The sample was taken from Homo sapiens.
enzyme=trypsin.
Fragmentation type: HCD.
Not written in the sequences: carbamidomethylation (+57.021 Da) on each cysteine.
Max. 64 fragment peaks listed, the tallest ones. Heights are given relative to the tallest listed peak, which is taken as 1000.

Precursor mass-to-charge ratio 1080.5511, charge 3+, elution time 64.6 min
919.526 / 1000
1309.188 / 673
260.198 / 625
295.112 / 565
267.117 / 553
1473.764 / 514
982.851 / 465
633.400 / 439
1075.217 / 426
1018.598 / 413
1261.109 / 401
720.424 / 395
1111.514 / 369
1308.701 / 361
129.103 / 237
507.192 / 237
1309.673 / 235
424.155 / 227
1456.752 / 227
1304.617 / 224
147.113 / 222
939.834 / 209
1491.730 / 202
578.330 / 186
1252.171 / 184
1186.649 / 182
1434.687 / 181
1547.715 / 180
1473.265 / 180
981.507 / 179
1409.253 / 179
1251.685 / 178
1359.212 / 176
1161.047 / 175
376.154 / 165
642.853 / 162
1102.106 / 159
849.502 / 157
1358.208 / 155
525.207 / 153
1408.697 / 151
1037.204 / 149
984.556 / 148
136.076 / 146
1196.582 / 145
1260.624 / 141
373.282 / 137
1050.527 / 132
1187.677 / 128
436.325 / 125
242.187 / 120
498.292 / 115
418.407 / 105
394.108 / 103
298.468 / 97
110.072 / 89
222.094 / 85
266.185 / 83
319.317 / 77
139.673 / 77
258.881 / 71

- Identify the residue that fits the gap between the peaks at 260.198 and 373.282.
  Difference 113.084, in line with leucine or isoleucine (L/I) (residue mass 113.084).

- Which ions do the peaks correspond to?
    110.072 Imm-H
  129.103 y1-H2O
  136.076 Imm-Y
  147.113 y1
  242.187 y2-H2O
  260.198 y2
  267.117 a2
  295.112 b2
  373.282 y3
  424.155 b3
  507.192 b4-H2O
  525.207 b4
  578.330 y10++
  633.400 y5
  642.853 y11++
  720.424 y6
  919.526 y8
  1018.598 y9
  1111.514 b19++
  1161.047 b20++
  1186.649 y21++
  1196.582 b21++
  1358.208 y24++
  1456.752 y13
  1473.265 y26++
  1473.764 y26++ isotope

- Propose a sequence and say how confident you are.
  MYETVDEGLKIEVLYGDEHVAQSPYILK
Estimated confidence: very strong, 99%

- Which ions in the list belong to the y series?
  y1, y2, y3, y5, y6, y8, y9, y10, y11, y13, y21, y24 and y26.

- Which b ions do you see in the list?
  b2, b3, b4, b19, b20 and b21.

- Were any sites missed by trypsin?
  1: after K10.

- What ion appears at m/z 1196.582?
  The peak at m/z 1196.582 comes from b21++, that is, the first 21 residues (MYETVDEGLKIEVLYGDEHVA), charge 2+.